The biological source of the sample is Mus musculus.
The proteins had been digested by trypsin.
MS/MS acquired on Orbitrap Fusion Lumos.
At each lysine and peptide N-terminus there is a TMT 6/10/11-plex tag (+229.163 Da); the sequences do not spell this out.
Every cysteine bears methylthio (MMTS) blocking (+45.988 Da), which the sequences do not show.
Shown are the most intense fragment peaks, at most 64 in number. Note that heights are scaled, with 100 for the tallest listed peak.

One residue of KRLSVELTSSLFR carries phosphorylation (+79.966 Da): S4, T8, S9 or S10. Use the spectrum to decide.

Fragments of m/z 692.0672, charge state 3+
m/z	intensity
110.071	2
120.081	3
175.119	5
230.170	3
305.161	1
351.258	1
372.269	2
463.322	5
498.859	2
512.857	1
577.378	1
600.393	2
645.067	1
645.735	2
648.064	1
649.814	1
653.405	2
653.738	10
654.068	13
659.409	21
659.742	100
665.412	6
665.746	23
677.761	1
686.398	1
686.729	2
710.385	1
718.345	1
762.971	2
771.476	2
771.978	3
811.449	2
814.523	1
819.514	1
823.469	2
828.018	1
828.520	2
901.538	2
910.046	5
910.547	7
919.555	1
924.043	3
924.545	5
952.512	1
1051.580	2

S4 fits y(7) at 823.469, y(8) at 952.512 and y(9) at 1051.580; the alternative, T8, fails to. The evidence from y(7) at 823.469, y(8) at 952.512 and y(9) at 1051.580 fits S4 and not S9. S4 accounts for y(7) at 823.469, y(8) at 952.512 and y(9) at 1051.580, which S10 cannot do. site: S4 | peptide: KRLS[Phospho]VELTSSLFR.

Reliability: almost certain, 99%
Peak annotations:
659.409 prec-H3PO4+++
463.322 b(4)-H3PO4++
175.119 y(1)
230.170 tag ion
771.978 b(10)-H3PO4++ isotope
120.081 F immonium
823.469 y(7)
372.269 b(2)++
1051.580 y(9)
686.729 prec-NH3+++ isotope
771.476 b(10)-H3PO4++
577.378 b(6)-H3PO4++
305.161 y(2)-NH3
952.512 y(8)
710.385 y(6)
686.398 prec-NH3+++
512.857 b(5)-H3PO4++
828.018 b(11)-H3PO4++